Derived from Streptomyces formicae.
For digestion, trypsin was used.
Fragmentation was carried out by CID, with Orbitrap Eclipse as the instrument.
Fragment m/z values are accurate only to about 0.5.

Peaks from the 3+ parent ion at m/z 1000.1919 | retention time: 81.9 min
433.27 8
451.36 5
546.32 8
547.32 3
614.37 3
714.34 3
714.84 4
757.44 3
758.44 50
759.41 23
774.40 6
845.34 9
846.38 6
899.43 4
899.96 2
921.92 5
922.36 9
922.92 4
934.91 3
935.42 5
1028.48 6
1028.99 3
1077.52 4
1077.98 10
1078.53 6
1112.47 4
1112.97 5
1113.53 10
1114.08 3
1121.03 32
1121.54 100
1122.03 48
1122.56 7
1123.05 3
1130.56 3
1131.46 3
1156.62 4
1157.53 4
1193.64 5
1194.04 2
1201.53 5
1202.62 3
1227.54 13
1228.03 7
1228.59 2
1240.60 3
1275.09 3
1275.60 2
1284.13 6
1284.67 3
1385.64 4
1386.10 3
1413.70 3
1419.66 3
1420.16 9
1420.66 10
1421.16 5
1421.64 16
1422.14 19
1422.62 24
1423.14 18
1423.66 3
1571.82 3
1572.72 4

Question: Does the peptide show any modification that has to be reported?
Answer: Yes, it is modified: a TMTpro tag on the N-terminus, carbamidomethylation on C19 and a TMTpro tag on K21.

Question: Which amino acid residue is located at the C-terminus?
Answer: Lysine, i.e. K.

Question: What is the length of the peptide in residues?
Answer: 21 amino acid residues.

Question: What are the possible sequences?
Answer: [TMTpro]-QLPDPSVDRDAWLAEGVAC[Carbamidomethyl]YK[TMTpro] 0.99

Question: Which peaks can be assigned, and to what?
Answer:
- b1, 433.27
- y1, 451.36
- b2, 546.32
- b2 isotope, 547.32
- y2, 614.37
- b10++, 714.34
- y3-NH3, 757.44
- b4, 758.44
- b4 isotope, 759.41
- y3, 774.40
- y4, 845.34
- y4 isotope, 846.38
- b13++, 899.43
- y13++, 922.36
- b14++, 934.91
- y15++, 1028.99
- b17++, 1077.98
- y7-NH3 or b18++, 1113.53
- y17++, 1121.54
- y7, 1130.56
- b8, 1156.62
- b8 isotope, 1157.53
- y8, 1201.53
- y8 isotope, 1202.62
- y19++, 1227.54
- a9, 1284.67
- y11, 1571.82
- y11 isotope, 1572.72

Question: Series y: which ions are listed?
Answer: y1, y2, y3, y4, y7, y8, y11, y13, y15, y17 and y19.

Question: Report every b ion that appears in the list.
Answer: b1, b2, b4, b8, b10, b13, b14 and b17.

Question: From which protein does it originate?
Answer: NAD-specific glutamate dehydrogenase, large form (KY5_3163c, A0A291Q8Z4), residues 888 to 908.